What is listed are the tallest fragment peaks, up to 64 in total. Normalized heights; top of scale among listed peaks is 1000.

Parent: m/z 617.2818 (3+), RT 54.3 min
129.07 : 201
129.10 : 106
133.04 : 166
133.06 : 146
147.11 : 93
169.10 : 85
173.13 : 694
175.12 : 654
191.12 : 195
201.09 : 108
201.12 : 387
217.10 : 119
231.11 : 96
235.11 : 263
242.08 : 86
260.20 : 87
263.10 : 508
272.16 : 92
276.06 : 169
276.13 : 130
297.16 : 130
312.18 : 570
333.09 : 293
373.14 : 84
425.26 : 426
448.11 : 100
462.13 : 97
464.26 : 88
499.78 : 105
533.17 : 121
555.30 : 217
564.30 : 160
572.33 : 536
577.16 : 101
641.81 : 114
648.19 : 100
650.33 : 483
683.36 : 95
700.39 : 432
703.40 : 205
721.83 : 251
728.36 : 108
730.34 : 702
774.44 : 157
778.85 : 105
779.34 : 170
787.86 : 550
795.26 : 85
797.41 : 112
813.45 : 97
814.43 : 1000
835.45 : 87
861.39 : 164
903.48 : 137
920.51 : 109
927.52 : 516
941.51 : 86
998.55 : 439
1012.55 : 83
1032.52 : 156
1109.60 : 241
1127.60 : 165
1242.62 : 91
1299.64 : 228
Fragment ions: 175.12 [y1], 312.18 [y2], 425.26 [y3], 572.33 [y4], 700.39 [y5], 814.43 [y6], 927.52 [y7], 464.26 [y7^2], 998.55 [y8], 499.78 [y8^2], 1127.60 [y9], 564.30 [y9^2], 1242.62 [y10], 1299.64 [y11], 650.33 [y11^2], 730.34 [y12^2], 787.86 [y13^2], 861.39 [y14^2], 129.07 [b2], 276.13 [b3], 555.30 [y4-NH3], 683.36 [y5-NH3], 797.41 [y6-NH3], 641.81 [y11-NH3^2], 721.83 [y12-NH3^2], 778.85 [y13-H2O^2], 779.34 [y13-NH3^2], 201.09 [internal EA], 235.11 [internal FD-CO], 263.10 [internal FD], 276.06 [internal DC[+57.0215]], 333.09 [internal DC[+57.0215]G], 373.14 [internal GDEA], 448.11 [internal DC[+57.0215]GD], 462.13 [internal C[+57.0215]GDE], 133.04 [immonium C(cam)]
Top candidate: GAFDC[+57.0215]GDEALNQFLHR (confident)
Modified residues: carbamidomethylation on C5 | Matched intensity: 71% | Protein: N-acetyltransferase (GPY51_09390, A0A6L9JMG1) | Protein positions: 18-33 | Protein's organism: Photorhabdus laumondii | Neutral mass: 1848.824 Da | Stretches of unproven order: G1-A2

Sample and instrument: Species of origin: Photorhabdus laumondii. Cell pellets lysed in deoxycholate buffer, reduced with TCEP, alkylated with chloroacetamide, trypsin digested, desalted on C18 spin columns; nanoLC C18 30 min gradient on Q Exactive Plus, label-free quantification. Proteins were proteolysed with trypsin.